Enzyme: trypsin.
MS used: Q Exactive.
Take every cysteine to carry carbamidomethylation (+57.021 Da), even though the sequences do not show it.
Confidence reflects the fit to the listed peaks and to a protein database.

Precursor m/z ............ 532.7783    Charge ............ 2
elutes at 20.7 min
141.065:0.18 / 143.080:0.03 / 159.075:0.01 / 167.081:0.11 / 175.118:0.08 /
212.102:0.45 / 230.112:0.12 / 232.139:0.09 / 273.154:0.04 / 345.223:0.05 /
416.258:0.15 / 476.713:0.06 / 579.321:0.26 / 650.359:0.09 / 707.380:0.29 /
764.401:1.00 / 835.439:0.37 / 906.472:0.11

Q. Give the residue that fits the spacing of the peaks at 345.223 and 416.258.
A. The gap equals 71.035 and corresponds to alanine (A), which has a residue mass of 71.037.

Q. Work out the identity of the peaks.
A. 175.12 is y1 +R; 232.14 is y2 +G; 345.22 is y3 +I; 416.26 is y4 +A; 579.32 is y5 +Y; 650.36 is y6 +A; 707.38 is y7 +G; 764.40 is y8 +G; 835.44 is y9 +A; 906.47 is y10 +A; 159.08 is b2 +GT; 230.11 is b3 +A; 141.07 is b2-H2O; 212.10 is b3-H2O; 143.08 is int. AA

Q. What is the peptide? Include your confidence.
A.
  GTAAGGAYAIGR (confidence 99%)